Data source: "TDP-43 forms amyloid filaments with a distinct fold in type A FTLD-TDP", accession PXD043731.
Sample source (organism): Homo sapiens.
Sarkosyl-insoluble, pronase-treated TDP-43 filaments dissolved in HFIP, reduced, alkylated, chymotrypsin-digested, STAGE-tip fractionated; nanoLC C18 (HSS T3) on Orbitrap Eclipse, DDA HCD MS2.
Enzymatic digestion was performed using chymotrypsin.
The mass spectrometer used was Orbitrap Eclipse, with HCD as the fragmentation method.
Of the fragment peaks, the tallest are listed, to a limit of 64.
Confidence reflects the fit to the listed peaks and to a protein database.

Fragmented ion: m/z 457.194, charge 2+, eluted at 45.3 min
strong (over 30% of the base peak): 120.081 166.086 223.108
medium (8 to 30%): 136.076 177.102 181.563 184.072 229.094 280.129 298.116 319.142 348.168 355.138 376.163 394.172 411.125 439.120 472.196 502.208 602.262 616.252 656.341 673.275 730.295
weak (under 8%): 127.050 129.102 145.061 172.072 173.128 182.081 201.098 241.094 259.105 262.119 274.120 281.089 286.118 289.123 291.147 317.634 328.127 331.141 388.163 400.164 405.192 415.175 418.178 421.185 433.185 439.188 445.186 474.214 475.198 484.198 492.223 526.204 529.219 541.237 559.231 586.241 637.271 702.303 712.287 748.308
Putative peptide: GSGGGGFGGGGF
Assignment confidence: 0.95
Mods: none | Formula: C39H52N12O14 | Intensity explained: 57% | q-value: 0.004 | Protein's organism: Homo sapiens
Marked peaks:
immonium F	120.081
b2-H2O	127.050
b2	145.061
y1	166.086
internal GGG	172.072
b3-H2O	184.072
y2	223.108
internal GGGG	229.094
b4-H2O	241.094
b4	259.105
y3-H2O	262.119
y3	280.129
b5-H2O	298.116
y4-H2O	319.142
b6-H2O	355.138
y5	394.172
b7-H2O	502.208
y6	541.237
b8-H2O	559.231
b9-H2O	616.252
b10-H2O	673.275
b11-H2O	730.295
b11	748.308